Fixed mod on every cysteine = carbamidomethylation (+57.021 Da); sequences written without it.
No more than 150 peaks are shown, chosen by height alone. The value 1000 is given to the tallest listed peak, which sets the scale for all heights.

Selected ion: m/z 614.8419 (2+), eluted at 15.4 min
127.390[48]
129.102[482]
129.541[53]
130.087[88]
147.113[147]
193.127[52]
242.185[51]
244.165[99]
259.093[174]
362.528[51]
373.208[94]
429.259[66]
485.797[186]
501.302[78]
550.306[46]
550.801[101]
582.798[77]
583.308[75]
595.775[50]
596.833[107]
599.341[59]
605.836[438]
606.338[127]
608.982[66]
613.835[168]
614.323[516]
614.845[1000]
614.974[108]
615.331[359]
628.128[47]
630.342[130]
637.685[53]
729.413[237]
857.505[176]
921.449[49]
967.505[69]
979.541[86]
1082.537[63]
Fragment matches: y1 +K = 147.113; y3 +PE = 373.208; y4 +K = 501.302; y5 +E = 630.342; y6 +V = 729.413; y7 +K = 857.505; y7 2+ = 429.259; y8 2+ +I = 485.797; b2 +EE = 259.093; b5 +IKV = 599.341; y1-H2O = 129.102; y1-NH3 = 130.087; parent-H2O 2+ = 605.836; parent 2+ = 614.845; int IK = 242.185; parent-H2O 2+ isotope = 606.338
Sequence: EEIKVEKPEK, confident, 99%
Modified residues: none
Formula: C54H93N13O19
Error: -1.5 ppm
Explained intensity: 60%
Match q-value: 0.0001
Order taken from the database: P8-E9

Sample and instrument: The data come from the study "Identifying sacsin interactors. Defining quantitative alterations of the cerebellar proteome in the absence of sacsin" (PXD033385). The study covers Homo sapiens and Mus musculus. Sample details: strain: C57BL/6; material: cerebellum; genotype: wild type; extract: whole tissue lysate (8 M urea); method: Orbitrap Exploris 480. The proteins underwent trypsin digestion. Fragmentation = HCD.